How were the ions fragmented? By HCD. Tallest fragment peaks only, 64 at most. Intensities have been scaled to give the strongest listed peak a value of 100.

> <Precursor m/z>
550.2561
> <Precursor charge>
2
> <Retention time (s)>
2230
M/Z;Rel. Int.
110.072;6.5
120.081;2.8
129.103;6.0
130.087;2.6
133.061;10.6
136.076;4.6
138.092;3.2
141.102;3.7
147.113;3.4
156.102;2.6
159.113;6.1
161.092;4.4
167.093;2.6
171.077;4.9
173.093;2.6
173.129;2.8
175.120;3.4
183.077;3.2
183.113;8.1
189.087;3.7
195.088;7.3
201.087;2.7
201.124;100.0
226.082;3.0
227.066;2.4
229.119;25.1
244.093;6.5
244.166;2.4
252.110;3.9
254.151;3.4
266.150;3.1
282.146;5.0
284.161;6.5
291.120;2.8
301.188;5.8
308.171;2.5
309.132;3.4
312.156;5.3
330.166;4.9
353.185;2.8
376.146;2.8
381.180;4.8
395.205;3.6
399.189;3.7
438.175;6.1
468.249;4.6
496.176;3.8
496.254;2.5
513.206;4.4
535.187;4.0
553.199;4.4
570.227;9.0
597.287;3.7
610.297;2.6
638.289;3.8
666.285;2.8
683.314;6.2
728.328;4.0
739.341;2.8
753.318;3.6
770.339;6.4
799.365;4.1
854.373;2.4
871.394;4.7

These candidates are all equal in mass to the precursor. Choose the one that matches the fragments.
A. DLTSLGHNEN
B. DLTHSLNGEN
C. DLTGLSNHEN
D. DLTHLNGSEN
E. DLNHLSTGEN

A. The number of matched b and y ions is 9 for A, 5 for B, 6 for C, 5 for D and 3 for E.

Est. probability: 0.99
Peak labels: 110.07: immonium H; 133.06: y(1); 161.09: TS-CO internal; 167.09: GH-CO internal; 171.08: TS-H2O internal; 189.09: TS internal; 195.09: GH internal; 201.12: a(2); 229.12: b(2); 244.09: y(2)-H2O; 252.11: HN internal; 308.17: LGH internal; 309.13: GHN internal; 312.16: b(3)-H2O; 330.17: b(3); 376.15: y(3); 395.21: SLGH internal; 399.19: b(4)-H2O; 438.18: GHNE internal; 496.18: y(4)-NH3; 513.21: y(4); 553.20: y(5)-NH3; 570.23: y(5); 666.29: y(6)-NH3; 683.31: y(6); 753.32: y(7)-NH3; 770.34: y(7); 871.39: y(8)